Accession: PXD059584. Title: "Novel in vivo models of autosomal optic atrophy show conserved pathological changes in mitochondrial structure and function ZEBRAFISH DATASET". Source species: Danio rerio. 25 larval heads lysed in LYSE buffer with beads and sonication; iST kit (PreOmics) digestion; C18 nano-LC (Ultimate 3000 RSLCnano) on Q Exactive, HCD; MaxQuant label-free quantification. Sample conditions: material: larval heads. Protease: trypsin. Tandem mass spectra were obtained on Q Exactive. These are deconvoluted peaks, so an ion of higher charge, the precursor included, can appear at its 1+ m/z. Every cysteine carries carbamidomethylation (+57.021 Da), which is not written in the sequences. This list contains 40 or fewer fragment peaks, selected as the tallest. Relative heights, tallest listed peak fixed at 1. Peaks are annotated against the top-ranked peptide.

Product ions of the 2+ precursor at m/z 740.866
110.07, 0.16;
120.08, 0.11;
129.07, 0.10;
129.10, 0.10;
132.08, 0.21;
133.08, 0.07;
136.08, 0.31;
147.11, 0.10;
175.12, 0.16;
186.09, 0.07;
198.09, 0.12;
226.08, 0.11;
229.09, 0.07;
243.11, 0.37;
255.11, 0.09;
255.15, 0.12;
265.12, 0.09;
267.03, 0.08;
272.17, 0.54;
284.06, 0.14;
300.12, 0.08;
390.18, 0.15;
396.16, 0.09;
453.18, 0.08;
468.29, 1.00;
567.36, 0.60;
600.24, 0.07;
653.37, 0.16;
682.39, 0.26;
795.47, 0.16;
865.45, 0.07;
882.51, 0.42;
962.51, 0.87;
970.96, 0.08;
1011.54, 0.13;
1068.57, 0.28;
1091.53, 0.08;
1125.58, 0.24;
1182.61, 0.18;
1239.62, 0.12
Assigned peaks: 175.12 is y(1), 272.17 is y(2), 653.37 is y(6), 865.45 is y(8), 962.51 is y(9), 1091.53 is y(10), 243.11 is b(2), 390.18 is b(3), 255.15 is y(2)-NH3, 226.08 is b(2)-NH3, 120.08 is imm(F)
Match: NQFEPPDAPNVPR
Posterior probability: 90%
PTMs: none
Elemental formula: C65H97N19O21
Calculated monoisotopic mass: 1479.7106 Da
Intensity explained: 33%
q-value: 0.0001
Organism: Danio rerio
Precursor neutral mass: 1479.717 Da
Stretches of unproven order: N1-Q2, P6-D7, A8-V11